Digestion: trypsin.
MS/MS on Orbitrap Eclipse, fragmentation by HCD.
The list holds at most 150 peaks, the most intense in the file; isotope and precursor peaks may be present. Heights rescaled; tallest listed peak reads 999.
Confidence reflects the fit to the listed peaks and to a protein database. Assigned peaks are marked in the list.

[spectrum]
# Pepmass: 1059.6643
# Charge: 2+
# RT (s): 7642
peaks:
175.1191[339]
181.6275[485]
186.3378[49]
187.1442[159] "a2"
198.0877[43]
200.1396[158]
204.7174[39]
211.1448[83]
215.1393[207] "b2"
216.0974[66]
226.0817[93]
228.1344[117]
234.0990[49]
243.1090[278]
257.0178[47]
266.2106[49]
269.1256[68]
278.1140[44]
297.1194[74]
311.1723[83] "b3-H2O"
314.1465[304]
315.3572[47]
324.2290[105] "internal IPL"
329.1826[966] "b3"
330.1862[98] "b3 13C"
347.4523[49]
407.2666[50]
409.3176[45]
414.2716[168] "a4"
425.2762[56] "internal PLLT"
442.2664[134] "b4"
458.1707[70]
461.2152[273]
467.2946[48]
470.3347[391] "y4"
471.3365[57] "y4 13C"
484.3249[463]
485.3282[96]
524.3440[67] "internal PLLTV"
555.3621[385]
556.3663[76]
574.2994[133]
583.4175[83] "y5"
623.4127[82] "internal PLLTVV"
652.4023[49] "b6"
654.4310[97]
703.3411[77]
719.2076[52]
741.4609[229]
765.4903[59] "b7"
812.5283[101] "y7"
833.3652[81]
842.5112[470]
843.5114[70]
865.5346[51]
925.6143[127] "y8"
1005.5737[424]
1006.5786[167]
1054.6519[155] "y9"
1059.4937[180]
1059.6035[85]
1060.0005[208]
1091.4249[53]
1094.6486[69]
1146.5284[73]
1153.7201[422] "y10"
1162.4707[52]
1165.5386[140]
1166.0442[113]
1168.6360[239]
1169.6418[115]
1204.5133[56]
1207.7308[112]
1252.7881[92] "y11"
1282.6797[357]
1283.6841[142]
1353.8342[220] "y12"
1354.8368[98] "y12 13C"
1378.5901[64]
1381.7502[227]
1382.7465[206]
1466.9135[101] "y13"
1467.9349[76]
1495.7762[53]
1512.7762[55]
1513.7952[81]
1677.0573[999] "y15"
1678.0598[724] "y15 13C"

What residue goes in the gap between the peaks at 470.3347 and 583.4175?
The separation is 113.0828, consistent with leucine or isoleucine (L/I) at residue mass 113.0841.

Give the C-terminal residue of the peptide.
Lysine (K)

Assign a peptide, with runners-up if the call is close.
TINIPLLTVVELTQLPLLK, probability 0.99
Likely interfering peptide: NQAFIEMNTEEAANTMVNYYTSVAPVLR (3+), giving y1 175.12, b2 243.11, b3 314.15, b4 461.22, y4 484.32, y5 555.36, b5 574.30, y6 654.43, b6 703.34, y7 741.46, y8 842.51, y9 1005.57, y10 1168.64, y11 1282.68, b12 1378.59, y12 1381.75